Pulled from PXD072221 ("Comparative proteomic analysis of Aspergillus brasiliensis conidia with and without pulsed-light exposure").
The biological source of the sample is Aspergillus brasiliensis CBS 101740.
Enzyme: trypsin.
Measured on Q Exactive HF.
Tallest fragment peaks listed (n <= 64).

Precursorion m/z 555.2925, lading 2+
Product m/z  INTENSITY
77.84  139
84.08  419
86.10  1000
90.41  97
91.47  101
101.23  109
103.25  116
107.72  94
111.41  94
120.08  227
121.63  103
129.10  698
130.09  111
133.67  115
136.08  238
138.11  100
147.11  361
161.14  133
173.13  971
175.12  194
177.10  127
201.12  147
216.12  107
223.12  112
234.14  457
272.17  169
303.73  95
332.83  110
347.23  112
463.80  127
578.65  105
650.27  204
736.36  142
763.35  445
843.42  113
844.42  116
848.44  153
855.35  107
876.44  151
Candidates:
#1 RGC[Carbamidomethyl]EFLISK (confidence 99%)
Mods: carbamidomethylation on C3 | Formula: C48H80N14O14S | Calculated monoisotopic mass: 1108.5699 Da | Precursor mass error: +0.5 ppm | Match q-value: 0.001 | From protein: Terpene cyclase/mutase family member (ASPBRDRAFT_45616, A0A1L9UCG6) | Location: 620-628 | Observed mass: 1108.570 Da
Fragment ions:
  84.08 immonium K-17
  86.10 immonium L/I
  120.08 immonium F
  129.10 y1-18
  130.09 y1-17
  147.11 y1
  234.14 y2
  347.23 y3
  650.27 b5
  763.35 b6
  876.44 b7